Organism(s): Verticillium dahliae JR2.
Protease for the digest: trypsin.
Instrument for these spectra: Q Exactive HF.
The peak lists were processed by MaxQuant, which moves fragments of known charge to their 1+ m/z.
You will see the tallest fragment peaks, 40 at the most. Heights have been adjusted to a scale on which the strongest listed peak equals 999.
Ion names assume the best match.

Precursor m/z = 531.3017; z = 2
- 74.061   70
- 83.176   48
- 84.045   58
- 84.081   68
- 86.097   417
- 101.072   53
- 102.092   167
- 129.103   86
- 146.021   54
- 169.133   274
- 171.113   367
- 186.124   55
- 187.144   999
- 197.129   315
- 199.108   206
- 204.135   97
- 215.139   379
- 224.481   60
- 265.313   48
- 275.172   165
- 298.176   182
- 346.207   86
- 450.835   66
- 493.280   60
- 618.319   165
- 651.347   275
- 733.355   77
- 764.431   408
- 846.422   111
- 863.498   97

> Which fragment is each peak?
204.135	y_2
275.172	y_3
346.207	y_4
493.280	y_5
651.347	y_7
764.431	y_8
863.498	y_9
199.108	b_2
298.176	b_3
129.103	y_1-H2O
186.124	y_2-H2O
74.061	a_1
171.113	a_2
169.133	int. PV-CO
197.129	int. PV
84.081	imm K-NH3
86.097	imm L/I

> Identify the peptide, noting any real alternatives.
TPVLSAFAAGK
Reliability: secure